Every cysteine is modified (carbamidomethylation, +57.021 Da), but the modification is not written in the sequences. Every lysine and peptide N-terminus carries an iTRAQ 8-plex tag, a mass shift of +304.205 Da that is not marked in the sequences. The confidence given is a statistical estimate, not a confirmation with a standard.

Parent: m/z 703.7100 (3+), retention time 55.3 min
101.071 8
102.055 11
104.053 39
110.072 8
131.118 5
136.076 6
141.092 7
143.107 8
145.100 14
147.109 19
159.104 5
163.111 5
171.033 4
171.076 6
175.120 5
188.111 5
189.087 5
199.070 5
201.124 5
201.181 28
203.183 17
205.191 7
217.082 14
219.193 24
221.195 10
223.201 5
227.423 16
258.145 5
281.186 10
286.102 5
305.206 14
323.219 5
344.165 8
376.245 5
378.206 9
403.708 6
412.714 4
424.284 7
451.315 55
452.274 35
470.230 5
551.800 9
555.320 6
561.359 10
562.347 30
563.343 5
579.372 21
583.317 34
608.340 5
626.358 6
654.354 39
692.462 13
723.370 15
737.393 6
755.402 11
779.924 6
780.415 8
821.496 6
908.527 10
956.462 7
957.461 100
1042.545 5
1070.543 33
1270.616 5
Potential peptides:
* FMATSDLMSELQK, confident
PTMs: only the fixed ones
Molecular formula: C78[13C]14H153N21[15N]2O28S2
Theoretical neutral mass: 2108.1107 Da
Mass error: -1.2 ppm
Precursor neutral mass: 2108.108 Da
Residues the ladder does not order: S5-D6
Matched peaks:
957.461	b_6+
451.315	y_1+
104.053	imm. M
654.354	b_3+
452.274	b_1+
583.317	b_2+
1070.543	b_7+
562.347	y_2-NH3+
579.372	y_2+
217.082	internal SE
692.462	y_3+
102.055	imm. E
755.402	b_4+
561.359	y_2-H2O+
908.527	y_5+
101.071	imm. Q
424.284	a_1+
626.358	a_3+
737.393	b_4-H2O+
821.496	y_4+
171.076	internal TS-H2O
555.320	a_2+
189.087	internal TS
1042.545	a_7+
199.070	internal SE-H2O
1270.616	b_9-H2O+

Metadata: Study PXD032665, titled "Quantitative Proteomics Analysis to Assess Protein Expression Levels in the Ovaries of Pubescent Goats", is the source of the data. In terms of species, the sample is from Capra hircus. Experimental condition: strain: Anhui white goat; material: ovary; itraq mix: prepubertal and pubertal ovaries. The digestion used trypsin. The mass spectrometer used for acquisition was Q Exactive HF.